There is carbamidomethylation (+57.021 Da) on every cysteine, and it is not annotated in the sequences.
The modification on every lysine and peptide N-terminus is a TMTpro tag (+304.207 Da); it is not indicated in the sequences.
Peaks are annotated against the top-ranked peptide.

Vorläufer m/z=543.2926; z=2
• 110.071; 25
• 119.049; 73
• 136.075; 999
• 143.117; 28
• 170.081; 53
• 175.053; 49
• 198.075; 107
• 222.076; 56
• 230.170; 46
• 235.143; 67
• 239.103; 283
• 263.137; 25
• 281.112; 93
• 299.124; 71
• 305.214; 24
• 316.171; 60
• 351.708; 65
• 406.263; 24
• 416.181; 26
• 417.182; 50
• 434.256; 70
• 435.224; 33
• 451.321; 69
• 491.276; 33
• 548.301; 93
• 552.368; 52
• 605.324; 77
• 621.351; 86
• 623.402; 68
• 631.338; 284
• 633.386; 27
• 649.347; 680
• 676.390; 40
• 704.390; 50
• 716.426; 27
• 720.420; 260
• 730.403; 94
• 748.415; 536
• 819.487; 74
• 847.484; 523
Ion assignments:
239.103  y2 +YG
434.256  b1 +E
491.276  b2 +G
548.301  b3 +G
649.347  b4 +T
748.415  b5 +V
847.484  b6 +V
631.338  b4-18
730.403  b5-18
406.263  a1
621.351  a4
720.420  a5
819.487  a6
235.143  internal-VY-28
263.137  internal-VY
136.075  Imm-Y
305.214  intact tag
Best hit: EGGTVVYG
Match confidence: 99%
Modifications: only the fixed ones; Formula: C42[13C]7H77N9[15N]2O16; Error: -1.7 ppm; Explained intensity: 77%; Bonds covered: 6 of 7; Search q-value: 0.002; Protein: Alpha-aminoadipic semialdehyde dehydrogenase (ALDH7A1, P49419); Order not fixed by the main ion series: Y7-G8

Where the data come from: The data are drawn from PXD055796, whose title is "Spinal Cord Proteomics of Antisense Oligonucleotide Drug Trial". Derived from Homo sapiens. The sample: run type: fraction series; material: spinal cord tissue; extract: high-pH reversed-phase peptide fraction; fraction: 43. Proteolytic enzyme: trypsin. MS2 spectra: HCD, acquired on Orbitrap Astral.